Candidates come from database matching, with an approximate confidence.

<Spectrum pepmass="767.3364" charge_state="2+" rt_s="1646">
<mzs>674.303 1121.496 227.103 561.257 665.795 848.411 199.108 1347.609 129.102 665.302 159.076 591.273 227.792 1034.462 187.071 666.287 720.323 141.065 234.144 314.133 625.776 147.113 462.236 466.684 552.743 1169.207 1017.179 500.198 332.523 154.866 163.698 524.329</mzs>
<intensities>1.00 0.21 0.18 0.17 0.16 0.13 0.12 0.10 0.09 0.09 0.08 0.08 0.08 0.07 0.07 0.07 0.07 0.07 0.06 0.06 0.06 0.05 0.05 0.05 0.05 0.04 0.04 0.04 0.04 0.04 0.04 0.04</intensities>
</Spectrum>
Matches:
1. GEPESGEKEENNSK - 0.99
Molecular formula: C60H96N18O29 | Monoisotopic mass: 1532.6591 Da | Precursor error: -0.5 ppm | Share of listed intensity explained: 86% | Backbone bonds with an ion: 10 of 13 | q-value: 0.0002 | Protein match: Heterochromatin protein 1-binding protein 3 (Hp1bp3, Q3B7C1) | Residues: 98-111 | Residues whose order the peaks leave open: G1-E2, G6-E7
Peak labels:
m/z 147.113: y1
m/z 234.144: y2
m/z 462.236: y4
m/z 591.273: y5
m/z 720.323: y6
m/z 848.411: y7
m/z 1034.462: y9
m/z 1121.496: y10
m/z 561.257: y10++
m/z 625.776: y11++
m/z 1347.609: y12
m/z 674.303: y12++
m/z 187.071: b2
m/z 500.198: b5
m/z 129.102: y1-H2O
m/z 552.743: y10-NH3++
m/z 665.302: y12-H2O++
m/z 665.795: y12-NH3++
m/z 159.076: a2
m/z 199.108: internal-EP-CO
m/z 227.103: internal-EP
m/z 314.133: internal-PES

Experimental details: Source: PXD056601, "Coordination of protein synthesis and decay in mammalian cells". Sample species: Mus musculus. Proteins were cut into peptides with trypsin. Which instrument and fragmentation? Orbitrap Exploris 480 and HCD.